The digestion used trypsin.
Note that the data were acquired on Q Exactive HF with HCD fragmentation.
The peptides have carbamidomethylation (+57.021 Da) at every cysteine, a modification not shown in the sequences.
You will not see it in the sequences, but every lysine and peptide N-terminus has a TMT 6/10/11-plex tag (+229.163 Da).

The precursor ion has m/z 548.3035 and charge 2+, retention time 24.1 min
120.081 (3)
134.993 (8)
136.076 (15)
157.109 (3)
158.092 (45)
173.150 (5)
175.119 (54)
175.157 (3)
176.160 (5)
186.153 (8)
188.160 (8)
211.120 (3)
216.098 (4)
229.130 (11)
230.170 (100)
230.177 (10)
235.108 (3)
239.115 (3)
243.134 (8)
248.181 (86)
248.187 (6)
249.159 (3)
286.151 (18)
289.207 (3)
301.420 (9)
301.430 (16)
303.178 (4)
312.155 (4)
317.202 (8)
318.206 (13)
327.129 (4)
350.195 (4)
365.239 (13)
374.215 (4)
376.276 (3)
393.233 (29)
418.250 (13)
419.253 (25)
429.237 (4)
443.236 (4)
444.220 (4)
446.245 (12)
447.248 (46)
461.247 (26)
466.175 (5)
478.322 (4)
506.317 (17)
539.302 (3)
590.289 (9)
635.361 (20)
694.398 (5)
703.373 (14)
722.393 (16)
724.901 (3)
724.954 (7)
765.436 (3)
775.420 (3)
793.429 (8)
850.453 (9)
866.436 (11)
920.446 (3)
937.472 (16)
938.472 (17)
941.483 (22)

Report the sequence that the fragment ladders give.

Precursor m/z = 548.3035, charge = 2+, neutral mass = 1094.592 Da.

Reading from the C-terminal end, the y series starts at water plus a proton (19.018):
y1 175.119: +156.101 = R
y ion 303.178: +128.059 = possibly Q, or A + G (order not shown)
y ion 374.215: +71.037 = A
y ion 461.247: +87.032 = S
y ion 590.289: +129.042 = E
y ion 703.373: +113.084 = L/I
Last y ion to whole peptide (MH+): 392.23 = Y with the terminal +229.16

b ions, from the N-terminus, starting at a proton (1.007):
b1 393.233: +392.226 = Y with the terminal +229.16
b2 506.317: +113.084 = L/I
b3 635.361: +129.044 = E
b4 722.393: +87.032 = S
b5 793.429: +71.036 = A
b6 850.453: +57.024 = G
From the last b ion to the whole peptide (MH+, less water): 227.14 = possibly A + R, or L/I + N, or Q + V (order not shown)

Joining the ladders at b 850.453 and y 175.119: 71.03 = A

The peptide that matches is YIESAGAR, with a calculated mass of 1094.592 Da. The ladders do not distinguish L from I.

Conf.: 99%
Interpreted peaks: 230.170 whole tag, 175.119 y1, 158.092 y1-NH3, 393.233 b1, 461.247 y5, 635.361 b3, 286.151 y3-NH3, 506.317 b2, 722.393 b4, 136.076 imm. Y, 703.373 y7, 365.239 a1, 229.130 y2-NH3, 590.289 y6, 850.453 b6, 793.429 b5, 694.398 a4, 444.220 y5-NH3, 478.322 a2, 443.236 y5-H2O, 374.215 y4, 216.098 int SAG, 303.178 y3, 765.436 a5, 775.420 b5-H2O, 539.302 precursor-H2O++, 157.109 y1-H2O